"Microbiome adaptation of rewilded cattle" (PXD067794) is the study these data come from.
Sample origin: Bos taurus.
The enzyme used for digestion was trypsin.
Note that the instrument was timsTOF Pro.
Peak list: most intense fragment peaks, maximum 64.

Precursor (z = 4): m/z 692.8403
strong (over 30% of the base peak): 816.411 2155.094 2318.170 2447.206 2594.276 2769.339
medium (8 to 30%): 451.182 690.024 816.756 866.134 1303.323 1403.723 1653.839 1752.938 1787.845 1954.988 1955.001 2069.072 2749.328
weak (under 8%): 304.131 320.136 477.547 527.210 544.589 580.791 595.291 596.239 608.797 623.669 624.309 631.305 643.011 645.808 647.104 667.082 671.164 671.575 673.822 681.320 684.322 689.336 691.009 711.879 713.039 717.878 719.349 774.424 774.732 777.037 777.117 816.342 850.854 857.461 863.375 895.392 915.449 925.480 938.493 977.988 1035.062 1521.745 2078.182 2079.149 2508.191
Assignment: SSFEYSLSDVHIIGHSLGAHAAGEAGR
ID confidence: fairly confident, 90%
Modified residues: none; Calculated mass: 2767.3314 Da; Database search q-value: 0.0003; Observed mass: 2767.332 Da; Order not shown by the fragments: S1-F3, S8-D9, H11-I12, G14-H20, A21-G26
Assignments:
2318.170,y23
2155.094,y22
2594.276,b26
2447.206,y24
816.411,y24(3+)
1752.938,y18
1954.988,y20
1653.839,y17
1403.723,y15
690.024,y21(3+)
451.182,b4
631.305,y7
596.239,b5-H2O
304.131,b3-H2O
977.988,y20(2+)
925.480,y19-H2O(2+)
608.797,y13-NH3(2+)
645.808,y14(2+)
527.210,internal SFEY